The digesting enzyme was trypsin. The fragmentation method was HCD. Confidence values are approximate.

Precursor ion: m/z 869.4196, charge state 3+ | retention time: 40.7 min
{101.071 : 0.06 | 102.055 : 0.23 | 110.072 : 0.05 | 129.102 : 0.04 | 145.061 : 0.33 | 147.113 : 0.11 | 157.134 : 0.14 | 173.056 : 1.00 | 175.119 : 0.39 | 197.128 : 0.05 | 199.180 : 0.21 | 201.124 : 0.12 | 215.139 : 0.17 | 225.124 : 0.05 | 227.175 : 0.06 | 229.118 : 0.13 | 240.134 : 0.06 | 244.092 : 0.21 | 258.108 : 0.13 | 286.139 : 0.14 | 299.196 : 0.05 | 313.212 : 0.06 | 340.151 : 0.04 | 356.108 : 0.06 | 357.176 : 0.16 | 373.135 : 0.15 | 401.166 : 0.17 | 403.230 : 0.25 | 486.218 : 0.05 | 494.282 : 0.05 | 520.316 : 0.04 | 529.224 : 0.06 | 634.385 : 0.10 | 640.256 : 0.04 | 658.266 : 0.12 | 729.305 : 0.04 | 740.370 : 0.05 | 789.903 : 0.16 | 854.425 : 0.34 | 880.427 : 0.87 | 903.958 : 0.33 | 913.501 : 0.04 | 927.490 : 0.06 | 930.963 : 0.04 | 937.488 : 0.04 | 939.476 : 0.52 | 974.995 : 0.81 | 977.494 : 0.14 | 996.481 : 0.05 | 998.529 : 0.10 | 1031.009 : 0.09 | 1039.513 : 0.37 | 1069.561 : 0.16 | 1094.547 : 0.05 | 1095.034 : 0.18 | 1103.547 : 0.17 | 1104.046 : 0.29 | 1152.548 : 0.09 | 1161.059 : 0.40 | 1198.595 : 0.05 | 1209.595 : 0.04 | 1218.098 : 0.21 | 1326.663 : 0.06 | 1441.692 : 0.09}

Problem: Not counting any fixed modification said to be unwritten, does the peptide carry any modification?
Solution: Yes, as follows: carbamylation on the N-terminus.

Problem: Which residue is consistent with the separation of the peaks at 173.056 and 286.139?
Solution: The two peaks differ by 113.083; this matches leucine or isoleucine (L/I), residue mass 113.084.

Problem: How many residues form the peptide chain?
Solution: Peptide length = 22 residues.

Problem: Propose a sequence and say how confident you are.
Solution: [Carbamyl]-EIDQEAAVEVSQLRDPQHDLDR
Match probability: 90%
Other possibilities: none close

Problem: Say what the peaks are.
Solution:
- b1, 173.056
- y7, 880.427
- y17^2, 974.995
- y16^2, 939.476
- y20^2, 1161.059
- y1, 175.119
- y18^2, 1039.513
- y14^2, 854.425
- a1, 145.061
- y15^2, 903.958
- y19^2 M+1, 1104.046
- y3, 403.230
- imm(E), 102.055
- internal-DQ, 244.092
- y19-17^2, 1095.034
- y19^2, 1103.547
- b3, 401.166
- internal-IDQ, 357.176
- y13^2, 789.903
- internal-DQE, 373.135
- b2, 286.139
- internal-ID, 229.118
- internal-QE, 258.108
- internal-ID-28, 201.124
- b5, 658.266
- y20-17^2, 1152.548
- y18-17^2, 1031.009
- b4, 529.224
- imm(Q), 101.071
- imm(H), 110.072
- y19-18^2, 1094.547
- internal-IDQE, 486.218
- y12^2, 740.370
- b6, 729.305
- y16-17^2, 930.963
- b5-18, 640.256